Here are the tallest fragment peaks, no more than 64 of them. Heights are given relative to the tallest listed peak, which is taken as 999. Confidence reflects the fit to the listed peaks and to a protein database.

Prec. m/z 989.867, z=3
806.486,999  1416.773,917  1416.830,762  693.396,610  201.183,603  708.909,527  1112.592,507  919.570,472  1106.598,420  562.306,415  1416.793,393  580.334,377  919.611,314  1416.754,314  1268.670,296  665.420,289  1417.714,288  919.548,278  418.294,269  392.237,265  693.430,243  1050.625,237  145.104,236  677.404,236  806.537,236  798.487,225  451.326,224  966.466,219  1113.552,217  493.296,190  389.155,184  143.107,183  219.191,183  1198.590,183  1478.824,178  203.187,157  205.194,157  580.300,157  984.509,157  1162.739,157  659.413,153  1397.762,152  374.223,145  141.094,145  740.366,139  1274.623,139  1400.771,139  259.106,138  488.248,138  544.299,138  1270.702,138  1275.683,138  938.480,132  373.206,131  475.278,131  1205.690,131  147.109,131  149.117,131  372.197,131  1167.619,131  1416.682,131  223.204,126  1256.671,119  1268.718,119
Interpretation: (itraq8)-STSIIIMLTDGDPNVGESRPEK(itraq8)
Match probability: 0.99
Modified residues: an iTRAQ 8-plex tag on the N-terminus and an iTRAQ 8-plex tag on K22
Calculated monoisotopic mass: 2966.5844 Da
Share of listed intensity explained: 35%
Backbone bonds with an ion: 12 of 21
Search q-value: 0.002
Protein: Inter-alpha-trypsin inhibitor heavy chain H3 (ITIH3, A0ABI8ADJ3)
Location: 379-400
Organism: Felis catus
Measured neutral mass: 2966.579 Da
Assigned peaks: 392.237 [b1]; 451.326 [y1]; 475.278 [b2-H2O]; 493.296 [b2]; 562.306 [b3-H2O]; 580.334 [b3]; 659.413 [y3-H2O]; 677.404 [y3]; 693.396 [b4]; 806.486 [b5]; 919.570 [b6]; 1050.625 [b7]; 1106.598 [y7]; 1205.690 [y8]; 1416.773 [y10]

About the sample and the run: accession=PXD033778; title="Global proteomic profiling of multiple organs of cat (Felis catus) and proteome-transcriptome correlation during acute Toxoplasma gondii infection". Species sampled: Felis catus. Sample details: time: 7 days post-infection. The peptides come from proteins digested with trypsin. Spectra were acquired on TripleTOF 5600.